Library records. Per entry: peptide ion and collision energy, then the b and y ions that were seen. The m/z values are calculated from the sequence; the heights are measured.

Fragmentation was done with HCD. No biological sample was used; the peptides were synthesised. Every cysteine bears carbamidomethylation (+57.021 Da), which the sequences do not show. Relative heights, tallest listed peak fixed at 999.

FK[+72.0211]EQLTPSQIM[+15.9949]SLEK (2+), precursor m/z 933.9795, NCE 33
147.11/104 (y1);
276.16/60 (y2);
348.19/948 (b2);
389.24/35 (y3);
476.27/155 (y4);
477.23/596 (b3);
524.77/27 (y9 2+);
605.29/185 (b4);
623.31/238 (y5);
718.38/101 (b5);
736.39/128 (y6);
819.42/58 (b6);
864.45/40 (y7);
951.48/77 (y8);
1048.53/999 (y9);
1131.57/39 (b9);
1149.58/460 (y10);
1244.65/26 (b10);
1262.67/129 (y11);
1390.72/66 (y12);
1519.77/122 (y13)

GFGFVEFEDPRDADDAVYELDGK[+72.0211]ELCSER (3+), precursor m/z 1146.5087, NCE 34
175.12/999 (y1);
205.10/349 (b2);
262.12/657 (b3);
304.16/187 (y2);
391.19/303 (y3);
409.19/220 (b4);
525.75/166 (y8 2+);
1050.49/326 (y8)

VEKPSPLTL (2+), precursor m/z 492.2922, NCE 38
132.10/839 (y1);
227.64/20 (b4 2+);
229.12/290 (b2);
233.15/999 (y2);
319.68/230 (b6 2+);
346.23/20 (y3);
357.21/40 (b3);
376.22/40 (b7 2+);
426.74/10 (b8 2+);
443.29/200 (y4);
454.27/90 (b4);
530.32/30 (y5);
541.30/200 (b5);
627.37/140 (y6);
638.35/40 (b6);
751.43/170 (b7);
755.47/220 (y7);
852.48/20 (b8);
884.51/70 (y8)

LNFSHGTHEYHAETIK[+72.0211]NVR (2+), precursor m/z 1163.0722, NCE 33
175.12/273 (y1);
228.13/206 (b2);
388.23/183 (y3);
588.35/300 (y4);
599.29/278 (b5);
802.48/346 (y6);
863.93/351 (y14 2+);
931.52/260 (y7);
932.46/370 (y15 2+);
975.97/266 (y16 2+);
1002.56/477 (y8);
1023.46/277 (b9);
1049.51/230 (y17 2+);
1139.62/707 (y9);
1186.53/210 (b10);
1302.68/999 (y10);
1431.72/596 (y11);
1568.78/412 (y12);
1726.85/535 (y14)

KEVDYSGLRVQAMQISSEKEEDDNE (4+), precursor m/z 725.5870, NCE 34
148.06/479 (y1);
258.14/125 (b2);
262.10/73 (y2);
357.21/104 (b3);
449.57/31 (b12 3+);
472.24/167 (b4);
524.77/52 (b9 2+);
574.31/52 (b10 2+);
635.30/52 (b5);
638.34/364 (b11 2+);
673.86/999 (b12 2+);
717.37/62 (b19 3+);
739.38/510 (b13 2+);
803.41/687 (b14 2+);
841.74/42 (b22 3+);
859.95/94 (b15 2+);
880.08/42 (b23 3+);
903.46/31 (b16 2+);
1011.50/83 (b18 2+)

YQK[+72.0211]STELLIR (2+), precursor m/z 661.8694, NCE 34
175.12/254 (y1);
288.20/74 (y2);
292.13/211 (b2);
401.29/86 (y3);
492.25/115 (b3);
514.37/156 (y4);
516.31/18 (y8 2+);
579.28/7 (b4);
580.34/8 (y9 2+);
643.41/93 (y5);
744.46/214 (y6);
831.49/805 (y7);
922.45/9 (b7);
1031.61/999 (y8);
1159.67/37 (y9)

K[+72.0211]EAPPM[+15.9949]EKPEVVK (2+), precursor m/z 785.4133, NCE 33
147.11/397 (y1);
246.18/182 (y2);
330.17/364 (b2);
345.25/69 (y3);
401.20/671 (b3);
536.79/199 (y9 2+);
571.34/231 (y5);
585.32/999 (y10 2+);
620.83/137 (y11 2+);
685.36/48 (y12 2+);
699.44/102 (y6);
828.48/44 (y7);
1072.57/310 (y9);
1169.62/433 (y10);
1240.66/118 (y11);
1324.65/46 (b11);
1423.71/42 (b12)

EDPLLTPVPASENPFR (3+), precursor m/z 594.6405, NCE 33
175.12/88 (y1);
245.08/36 (b2);
322.19/10 (y2);
342.13/55 (b3);
419.24/126 (y3);
455.21/67 (b4);
459.23/386 (y8 2+);
533.28/148 (y4);
557.29/9 (y10 2+);
568.30/90 (b5);
607.81/14 (y11 2+);
662.33/66 (y5);
669.35/191 (b6);
749.36/386 (y6);
766.40/24 (b7);
820.39/313 (y7);
865.47/20 (b8);
917.45/999 (y8);
1016.52/22 (y9);
1113.57/55 (y10);
1214.62/13 (y11)